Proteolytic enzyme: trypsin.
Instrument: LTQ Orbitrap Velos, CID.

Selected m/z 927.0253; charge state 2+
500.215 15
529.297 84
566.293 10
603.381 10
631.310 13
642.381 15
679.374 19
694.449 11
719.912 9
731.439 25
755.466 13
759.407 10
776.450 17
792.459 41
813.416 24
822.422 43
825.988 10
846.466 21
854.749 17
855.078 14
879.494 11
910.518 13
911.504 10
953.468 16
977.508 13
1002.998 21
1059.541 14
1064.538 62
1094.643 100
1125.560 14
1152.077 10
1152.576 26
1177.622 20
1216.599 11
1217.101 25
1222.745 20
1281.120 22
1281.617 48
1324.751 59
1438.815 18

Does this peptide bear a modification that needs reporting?
None.

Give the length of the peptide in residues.
17 residues long.

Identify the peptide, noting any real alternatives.
MAVISEKPLELLPGVEK
Estimated confidence: confident
Next best: n/a

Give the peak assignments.
529.297 y5 | 631.310 b6 | 642.381 y6 | 719.912 y13²⁺ | 755.466 y7 | 759.407 b7 | 776.450 y14²⁺ | 825.988 y15²⁺ | 1094.643 y10 | 1222.745 y11 | 1324.751 b12 | 1438.815 y13